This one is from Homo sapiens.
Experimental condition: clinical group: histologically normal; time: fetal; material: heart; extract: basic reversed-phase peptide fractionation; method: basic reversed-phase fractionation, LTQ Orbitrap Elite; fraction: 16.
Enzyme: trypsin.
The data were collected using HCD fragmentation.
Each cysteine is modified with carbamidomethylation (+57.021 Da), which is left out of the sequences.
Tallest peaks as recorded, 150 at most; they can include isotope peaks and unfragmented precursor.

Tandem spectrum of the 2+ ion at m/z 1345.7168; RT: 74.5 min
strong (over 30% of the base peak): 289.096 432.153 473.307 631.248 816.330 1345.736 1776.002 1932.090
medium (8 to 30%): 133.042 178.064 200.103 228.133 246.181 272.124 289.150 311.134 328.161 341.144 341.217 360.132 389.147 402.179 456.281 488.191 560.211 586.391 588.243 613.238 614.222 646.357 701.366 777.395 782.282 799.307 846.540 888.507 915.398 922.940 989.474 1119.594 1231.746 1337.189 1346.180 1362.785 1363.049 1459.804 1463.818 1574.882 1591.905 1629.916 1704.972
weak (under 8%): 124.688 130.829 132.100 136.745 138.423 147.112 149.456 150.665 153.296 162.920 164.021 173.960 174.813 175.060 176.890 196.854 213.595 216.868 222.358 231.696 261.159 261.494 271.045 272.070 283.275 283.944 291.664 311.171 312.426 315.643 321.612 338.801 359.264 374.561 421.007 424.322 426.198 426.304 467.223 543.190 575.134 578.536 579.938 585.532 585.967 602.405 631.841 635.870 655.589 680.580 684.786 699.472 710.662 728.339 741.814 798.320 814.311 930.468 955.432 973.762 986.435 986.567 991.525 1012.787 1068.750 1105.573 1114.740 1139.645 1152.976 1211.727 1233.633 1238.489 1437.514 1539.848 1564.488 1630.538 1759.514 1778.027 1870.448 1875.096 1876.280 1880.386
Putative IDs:
1) [Carbamyl]-DLCQAQGVALQTMKQEFLINLVK, 0.99
Precursor error: +9.6 ppm
Bond coverage: 18 of 22
Protein: Alpha-fetoprotein (AFP, P02771)
Location: 536-558
Observed mass: 2689.419 Da
Order not shown by the fragments: D1-L2, L10-Q11, K14-E16
Assigned peaks:
133.04 imm C(cam)
147.11 y1
200.10 int QA
228.13 int IN
246.18 y2
261.16 int FL
272.12 b2
289.10 int CQ
328.16 int QAQ
341.22 int LIN
359.26 y3
360.13 int CQA
402.18 int LCQ
432.15 b3
456.28 y4-NH3
473.31 y4
488.19 int CQAQ
543.19 b4-NH3
560.21 b4
586.39 y5
613.24 b5-H2O
614.22 b5-NH3
631.25 b5
699.47 y6
798.32 b7-H2O
799.31 b7-NH3
816.33 b7
846.54 y7
888.51 y15²⁺
915.40 b8
922.94 b16²⁺
986.44 b9
1231.75 y10
1337.19 prec-NH3²⁺
1362.79 y11
1463.82 y12
1704.97 y14
1776.00 y15
1875.10 y16
1932.09 y17